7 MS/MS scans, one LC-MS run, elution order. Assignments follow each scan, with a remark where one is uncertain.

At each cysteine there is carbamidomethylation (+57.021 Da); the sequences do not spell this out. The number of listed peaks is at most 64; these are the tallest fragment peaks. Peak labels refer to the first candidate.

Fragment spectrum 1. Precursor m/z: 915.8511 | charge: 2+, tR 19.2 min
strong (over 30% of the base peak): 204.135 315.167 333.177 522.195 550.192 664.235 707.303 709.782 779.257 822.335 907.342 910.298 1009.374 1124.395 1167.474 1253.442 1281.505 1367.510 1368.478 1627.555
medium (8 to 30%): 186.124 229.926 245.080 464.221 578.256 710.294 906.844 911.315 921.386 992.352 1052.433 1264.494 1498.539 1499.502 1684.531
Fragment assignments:
- y2-H2O, 186.124
- y2, 204.135
- y3-H2O, 315.167
- y3, 333.177
- y4, 464.221
- a5, 522.195
- b5, 550.192
- y5, 578.256
- b6, 664.235
- y6, 707.303
- y12²⁺, 709.782
- b7, 779.257
- y7, 822.335
- prec-H2O²⁺, 906.844
- prec-NH3²⁺, 907.342
- b8, 910.298
- y8, 921.386
- b9-NH3, 992.352
- b9, 1009.374
- y9, 1052.433
- b10, 1124.395
- y10, 1167.474
- b11, 1253.442
- y11-NH3, 1264.494
- y11, 1281.505
- b13, 1498.539
- b14, 1627.555
Proposed peptide: EN[-17.0265]GEHNDMVDENMEGK - moderate, 70%
Observed mass: 1829.688 Da

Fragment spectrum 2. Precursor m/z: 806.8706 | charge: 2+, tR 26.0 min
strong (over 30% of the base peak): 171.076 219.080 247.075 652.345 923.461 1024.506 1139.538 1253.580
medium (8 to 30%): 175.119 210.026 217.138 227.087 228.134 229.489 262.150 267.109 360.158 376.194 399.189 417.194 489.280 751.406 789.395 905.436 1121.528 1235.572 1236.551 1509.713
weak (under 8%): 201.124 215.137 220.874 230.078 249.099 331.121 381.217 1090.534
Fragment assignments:
- y1, 175.119
- a2, 219.080
- IN internal, 228.134
- ND internal, 230.078
- b2, 247.075
- y2, 262.150
- b3, 360.158
- y3, 376.194
- y4, 489.280
- y5, 652.345
- y6, 751.406
- y8-H2O, 905.436
- y8, 923.461
- y9, 1024.506
- y10-H2O, 1121.528
- y10, 1139.538
- y11-H2O, 1235.572
- y11-NH3, 1236.551
- y11, 1253.580
Proposed peptide: DMINDTN[+0.9840]GVYINSR - high, 95%
Mods: deamidation on N7; Observed mass: 1611.727 Da

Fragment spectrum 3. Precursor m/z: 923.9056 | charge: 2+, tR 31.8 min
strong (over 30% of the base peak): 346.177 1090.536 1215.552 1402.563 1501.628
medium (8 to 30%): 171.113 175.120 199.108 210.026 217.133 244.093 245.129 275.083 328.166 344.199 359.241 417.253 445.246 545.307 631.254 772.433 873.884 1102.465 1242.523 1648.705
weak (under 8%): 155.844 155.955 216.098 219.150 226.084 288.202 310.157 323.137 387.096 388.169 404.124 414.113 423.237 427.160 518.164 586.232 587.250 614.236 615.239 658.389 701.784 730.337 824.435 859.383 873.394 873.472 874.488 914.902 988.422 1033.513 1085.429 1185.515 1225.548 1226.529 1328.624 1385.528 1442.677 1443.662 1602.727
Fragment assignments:
- y1, 175.120
- a2, 216.098
- b2-H2O, 226.084
- b2, 244.093
- b3-NH3, 387.096
- CNI internal, 388.169
- b3, 404.124
- y3, 423.237
- b4, 518.164
- b5, 631.254
- y5, 730.337
- y6, 859.383
- y7, 988.422
- y8-NH3, 1085.429
- y8, 1102.465
- y9, 1215.552
- y10, 1328.624
- y11, 1442.677
Proposed peptide: NECNIINEECFTFR selected as M+1 - very high, 99%
Mods: only the fixed ones; Observed mass: 1845.797 Da (M+1 peak)

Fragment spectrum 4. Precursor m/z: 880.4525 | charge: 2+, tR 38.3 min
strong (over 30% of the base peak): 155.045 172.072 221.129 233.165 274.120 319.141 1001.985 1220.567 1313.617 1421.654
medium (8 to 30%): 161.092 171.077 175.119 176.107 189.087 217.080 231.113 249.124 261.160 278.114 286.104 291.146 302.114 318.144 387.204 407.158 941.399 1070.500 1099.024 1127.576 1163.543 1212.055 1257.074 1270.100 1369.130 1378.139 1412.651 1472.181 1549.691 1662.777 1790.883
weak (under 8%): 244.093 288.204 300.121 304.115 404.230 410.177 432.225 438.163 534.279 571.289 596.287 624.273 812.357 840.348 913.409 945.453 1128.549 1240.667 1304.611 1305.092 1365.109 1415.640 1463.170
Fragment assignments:
- y2, 261.160
- b2, 278.114
- b3, 407.158
- y4, 571.289
- y9, 1127.576
- y10, 1240.667
Proposed peptide: YNELLN[+0.9840]NLTLYFNK - very low, 25% / YNELLNN[+0.9840]LTLYFNK - very low, 20%
These differ only in where the modification sits.
Observed mass: 1758.890 Da

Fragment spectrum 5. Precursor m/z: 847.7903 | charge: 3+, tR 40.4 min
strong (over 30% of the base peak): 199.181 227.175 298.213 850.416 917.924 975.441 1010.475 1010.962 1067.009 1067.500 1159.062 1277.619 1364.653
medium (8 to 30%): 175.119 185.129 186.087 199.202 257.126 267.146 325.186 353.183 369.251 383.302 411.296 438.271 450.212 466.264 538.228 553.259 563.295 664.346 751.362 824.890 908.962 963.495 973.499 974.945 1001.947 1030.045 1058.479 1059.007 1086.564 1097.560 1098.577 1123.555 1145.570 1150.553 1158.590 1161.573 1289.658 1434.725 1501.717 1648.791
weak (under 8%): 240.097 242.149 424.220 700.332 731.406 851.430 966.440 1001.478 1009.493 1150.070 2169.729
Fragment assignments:
- y1, 175.119
- b2, 186.087
- b3-NH3, 240.097
- b3, 257.126
- b4-NH3, 353.183
- b5-NH3, 466.264
- y7, 731.406
- y16²⁺, 908.962
- y17²⁺, 973.499
- b10-NH3, 1009.493
- y18²⁺, 1030.045
- y19²⁺, 1086.564
- y10, 1161.573
- y11, 1289.658
Proposed peptide: QGALLLEQ[+0.9840]DGIIKPWM[+15.9949]GGEISLR - moderate, 75% / QGALLLEQ[+0.9840]DGIIKPW[+15.9949]MGGEISLR - very low, 10%
These differ only in where the modification sits.
Observed mass: 2540.349 Da

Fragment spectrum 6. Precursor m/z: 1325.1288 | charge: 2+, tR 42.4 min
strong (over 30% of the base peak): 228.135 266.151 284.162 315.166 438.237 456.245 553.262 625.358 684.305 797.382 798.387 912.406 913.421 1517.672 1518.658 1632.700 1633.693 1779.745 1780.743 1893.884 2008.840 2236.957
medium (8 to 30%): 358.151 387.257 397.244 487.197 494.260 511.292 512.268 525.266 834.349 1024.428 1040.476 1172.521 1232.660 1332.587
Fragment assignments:
- IN internal, 228.135
- b3-H2O, 284.162
- SIN internal, 315.166
- b4-H2O, 397.244
- y3, 438.237
- INLD internal, 456.245
- b5-H2O, 511.292
- b5-NH3, 512.268
- y4, 553.262
- b6-NH3, 625.358
- y5, 684.305
- y6, 797.382
- y7, 912.406
- y8, 1040.476
- y10, 1332.587
- y12, 1517.672
- y13, 1632.700
- y13 M+1, 1633.693
- y14, 1779.745
- y14 M+1, 1780.743
Proposed peptide: ITSINLDLFDANYEQDLMDYQK - high, 90%
Mods: none; Observed mass: 2648.243 Da

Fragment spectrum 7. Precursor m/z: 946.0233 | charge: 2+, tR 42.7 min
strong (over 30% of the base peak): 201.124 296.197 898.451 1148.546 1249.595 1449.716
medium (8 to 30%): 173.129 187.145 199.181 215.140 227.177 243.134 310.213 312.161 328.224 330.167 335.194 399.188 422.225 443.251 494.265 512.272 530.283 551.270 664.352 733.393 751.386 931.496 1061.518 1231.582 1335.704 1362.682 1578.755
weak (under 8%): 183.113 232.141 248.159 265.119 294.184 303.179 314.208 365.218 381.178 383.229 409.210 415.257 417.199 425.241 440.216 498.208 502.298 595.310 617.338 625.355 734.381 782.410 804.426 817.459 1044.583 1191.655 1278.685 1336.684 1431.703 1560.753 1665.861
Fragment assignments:
- a2, 199.181
- b2, 227.177
- y2, 232.141
- y3, 303.179
- b3-H2O, 310.213
- b3, 328.224
- y6, 617.338
- y15²⁺, 782.410
- y8, 817.459
- y9, 931.496
- y10, 1044.583
- y11, 1191.655
- y12, 1278.685
- y13, 1335.704
Proposed peptide: LITLN[+0.9840]GSFINSLSNIAGR - high, 90%
Mods: deamidation on N5; Observed mass: 1890.032 Da

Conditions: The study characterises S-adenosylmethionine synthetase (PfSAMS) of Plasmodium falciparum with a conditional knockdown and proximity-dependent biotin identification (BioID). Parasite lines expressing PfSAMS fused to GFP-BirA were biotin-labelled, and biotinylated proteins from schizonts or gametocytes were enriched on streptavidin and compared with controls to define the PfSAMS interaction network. The peptides result from digestion with trypsin. Fragmentation mode: HCD.